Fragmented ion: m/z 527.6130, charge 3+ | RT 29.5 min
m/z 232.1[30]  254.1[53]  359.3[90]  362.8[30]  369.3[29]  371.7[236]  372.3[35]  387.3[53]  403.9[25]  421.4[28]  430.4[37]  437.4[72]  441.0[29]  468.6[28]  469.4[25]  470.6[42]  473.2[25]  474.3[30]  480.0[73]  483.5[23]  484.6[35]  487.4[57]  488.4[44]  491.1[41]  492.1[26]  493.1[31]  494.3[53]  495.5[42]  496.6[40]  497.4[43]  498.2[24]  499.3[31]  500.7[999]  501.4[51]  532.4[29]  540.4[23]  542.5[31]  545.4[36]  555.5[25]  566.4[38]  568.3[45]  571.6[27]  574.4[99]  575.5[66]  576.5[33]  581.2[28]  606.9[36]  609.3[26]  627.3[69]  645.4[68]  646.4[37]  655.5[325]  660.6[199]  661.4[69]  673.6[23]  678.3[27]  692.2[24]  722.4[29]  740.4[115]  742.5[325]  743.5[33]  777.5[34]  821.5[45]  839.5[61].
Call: [Formyl]-DKPEEIVPASKPSR - more likely than not; DK[Formyl]PEEIVPASKPSR - less likely
The site of the modification is ambiguous.
Observed mass: 1579.817 Da
Peaks accounted for (top candidate):
- 254.1: b2-H2O+
- 359.3: y3+
- 371.7: y7++
- 487.4: y4+
- 574.4: y5+
- 606.9: y11++
- 609.3: b5-H2O+
- 627.3: b5+
- 645.4: y6+
- 646.4: y6+ M+1
- 655.5: y12++
- 660.6: b12++
- 722.4: b6-H2O+
- 740.4: b6+
- 742.5: y7+
- 743.5: y7+ M+1
- 839.5: b7+

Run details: Species in the dataset: Mus musculus and Rattus norvegicus. Recorded for this sample: material: brain membrane fraction; genotype: NRX3 knockout; treatment: affinity purification with anti-NRX3; method: Orbitrap Elite, CID top10. Proteins were digested with trypsin. Fragmentation: CID. Fragment m/z values are accurate only to about 0.5.